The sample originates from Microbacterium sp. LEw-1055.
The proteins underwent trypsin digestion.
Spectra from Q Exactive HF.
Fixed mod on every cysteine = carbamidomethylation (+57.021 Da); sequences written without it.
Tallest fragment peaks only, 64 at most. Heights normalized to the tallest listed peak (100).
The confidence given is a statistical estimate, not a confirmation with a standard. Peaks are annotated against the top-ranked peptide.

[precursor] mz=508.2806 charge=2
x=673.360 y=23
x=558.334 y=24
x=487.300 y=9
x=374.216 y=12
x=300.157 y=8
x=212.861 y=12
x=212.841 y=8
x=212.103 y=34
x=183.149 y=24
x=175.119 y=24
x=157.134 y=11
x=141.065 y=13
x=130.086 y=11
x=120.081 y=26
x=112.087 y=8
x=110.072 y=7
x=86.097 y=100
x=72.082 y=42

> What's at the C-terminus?
Arginine, symbol R.

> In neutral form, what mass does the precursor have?
1014.547 Da, obtained as 2 × (m/z − 1.00728).

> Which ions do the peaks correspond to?
175.12 y1 +R
374.22 y4 +AAG
487.30 y5 +L
558.33 y6 +A
673.36 y7 +D
141.07 b2-H2O
212.10 b3-H2O
300.16 int ALD
86.10 imm. L/I
112.09 imm. R-NH3

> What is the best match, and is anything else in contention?
ASALDALAAGR - secure, 99%